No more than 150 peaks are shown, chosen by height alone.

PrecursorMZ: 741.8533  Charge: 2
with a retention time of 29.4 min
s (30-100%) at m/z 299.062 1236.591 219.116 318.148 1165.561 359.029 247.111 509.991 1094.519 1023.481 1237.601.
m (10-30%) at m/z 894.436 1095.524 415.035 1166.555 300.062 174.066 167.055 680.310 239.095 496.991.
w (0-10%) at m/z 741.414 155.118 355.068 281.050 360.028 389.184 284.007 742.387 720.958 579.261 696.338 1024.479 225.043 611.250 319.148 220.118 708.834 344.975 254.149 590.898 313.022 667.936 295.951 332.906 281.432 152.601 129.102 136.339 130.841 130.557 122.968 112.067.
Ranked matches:
- M[+15.9949]VAAAETITTDSEK - 99%
Modified residues: oxidation on M1
Elemental formula: C60H103N15O26S
Monoisotopic mass: 1481.6919 Da
Mass error: +0.1 ppm
Intensity explained: 55%
Backbone bonds with an ion: 7 of 13
Protein's organism: Homo sapiens
Precursor neutral mass: 1481.692 Da
Residues whose order the peaks leave open: M1-V2, T7-I8, T10-K14
Ion assignments: 129.102 y1-H2O+; 219.116 a2+; 220.118 a2+ M+1; 247.111 b2+; 254.149 b3-CH4SO+; 318.148 b3+; 389.184 b4+; 579.261 y5+; 680.310 y6+; 894.436 y8+; 1023.481 y9+; 1024.479 y9+ M+1; 1094.519 y10+; 1095.524 y10+ M+1; 1165.561 y11+; 1166.555 y11+ M+1; 1236.591 y12+; 1237.601 y12+ M+1

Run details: The origin of the sample is Homo sapiens. These are HCD spectra.